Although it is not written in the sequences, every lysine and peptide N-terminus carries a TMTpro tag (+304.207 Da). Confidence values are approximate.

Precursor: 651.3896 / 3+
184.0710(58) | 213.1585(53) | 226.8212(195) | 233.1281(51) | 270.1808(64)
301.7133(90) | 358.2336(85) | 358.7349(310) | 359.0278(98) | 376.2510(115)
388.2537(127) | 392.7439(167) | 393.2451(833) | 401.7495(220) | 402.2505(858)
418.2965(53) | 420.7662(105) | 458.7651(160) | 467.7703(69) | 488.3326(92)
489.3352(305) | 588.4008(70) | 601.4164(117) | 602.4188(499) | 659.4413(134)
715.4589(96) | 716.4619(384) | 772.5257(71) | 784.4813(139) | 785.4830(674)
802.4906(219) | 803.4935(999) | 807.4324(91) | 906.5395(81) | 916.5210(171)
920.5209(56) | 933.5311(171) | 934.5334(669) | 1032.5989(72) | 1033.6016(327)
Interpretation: IIGALPYLYEINLR
Estimated probability: 90%
Mods: only the fixed ones; Formula: C87[13C]7H151N19[15N]2O23; Error: +0.1 ppm; Intensity explained: 15%; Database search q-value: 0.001; Observed mass: 1951.147 Da; Order taken from the database: I2-G3, P6-Y7, Y9-I11, N12-R14
Ions assigned: 402.2505 -> y_3, 807.4324 -> y_6, 920.5209 -> y_7, 418.2965 -> b_1, 588.4008 -> b_3, 659.4413 -> b_4, 772.5257 -> b_5

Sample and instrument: Digestion protease: trypsin. The spectra were recorded on Orbitrap Fusion Lumos.